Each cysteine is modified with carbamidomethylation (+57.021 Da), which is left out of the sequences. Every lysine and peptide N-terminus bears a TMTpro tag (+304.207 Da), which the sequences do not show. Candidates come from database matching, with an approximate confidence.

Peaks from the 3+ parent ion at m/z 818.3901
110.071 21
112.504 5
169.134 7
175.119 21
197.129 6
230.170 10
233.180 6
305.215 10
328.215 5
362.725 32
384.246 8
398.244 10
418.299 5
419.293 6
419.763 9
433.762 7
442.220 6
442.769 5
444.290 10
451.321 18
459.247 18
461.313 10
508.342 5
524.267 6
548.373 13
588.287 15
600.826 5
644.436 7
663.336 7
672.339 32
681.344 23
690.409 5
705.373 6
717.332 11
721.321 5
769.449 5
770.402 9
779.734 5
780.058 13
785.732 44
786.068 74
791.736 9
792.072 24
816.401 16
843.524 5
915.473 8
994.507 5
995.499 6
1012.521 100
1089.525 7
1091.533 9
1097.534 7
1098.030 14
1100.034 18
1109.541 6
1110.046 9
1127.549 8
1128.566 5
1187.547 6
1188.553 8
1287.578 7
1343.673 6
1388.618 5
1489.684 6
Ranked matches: {"RPPS(+79.97)AATTCDPVVEEHFR": "very strong, 99%"}
Mods: phosphorylation on S4; Molecular formula: C96[13C]7H163N28[15N]2O35PS; Error: -1.9 ppm; Explained intensity: 64%; Bond coverage: 13 of 17; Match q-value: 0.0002; Species: Homo sapiens; Precursor neutral mass: 2452.148 Da; Order not shown by the fragments: S4-A6, H16-F17
Fragment matches:
110.071 21 imm H
112.504 5 n/a
169.134 7 PV-28 internal
175.119 21 y1
197.129 6 PV internal
230.170 10 n/a
233.180 6 n/a
305.215 10 tag ion
328.215 5 b3(2+)
362.725 32 b4-98(2+)
384.246 8 n/a
398.244 10 b5-98(2+)
418.299 5 n/a
419.293 6 n/a
419.763 9 n/a
433.762 7 b6-98(2+)
442.220 6 y3-17
442.769 5 n/a
444.290 10 n/a
451.321 18 n/a
459.247 18 y3
461.313 10 b1
508.342 5 n/a
524.267 6 b7-18(2+)
548.373 13 n/a
588.287 15 y4
600.826 5 n/a
644.436 7 n/a
663.336 7 n/a
672.339 32 b10-98(2+)
681.344 23 n/a
690.409 5 n/a
705.373 6 n/a
717.332 11 y5
721.321 5 b10(2+)
769.449 5 n/a
770.402 9 b12-98(2+)
779.734 5 n/a
780.058 13 n/a
785.732 44 parent-98(3+)
786.068 74 parent-98(3+) M+1
791.736 9 n/a
792.072 24 n/a
816.401 16 y6
843.524 5 n/a
915.473 8 y7
994.507 5 y8-18
995.499 6 y8-17
1012.521 100 y8
1089.525 7 n/a
1091.533 9 n/a
1097.534 7 n/a
1098.030 14 n/a
1100.034 18 n/a
1109.541 6 y9-18
1110.046 9 n/a
1127.549 8 y9
1128.566 5 n/a
1187.547 6 n/a
1188.553 8 n/a
1287.578 7 y10
1343.673 6 b10-98
1388.618 5 y11
1489.684 6 y12

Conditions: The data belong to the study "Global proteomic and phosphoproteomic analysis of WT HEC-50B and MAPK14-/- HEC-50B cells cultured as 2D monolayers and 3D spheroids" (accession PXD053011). Sampled organism(s): Homo sapiens. The digest was prepared with trypsin. These are HCD spectra acquired on Orbitrap Exploris 480.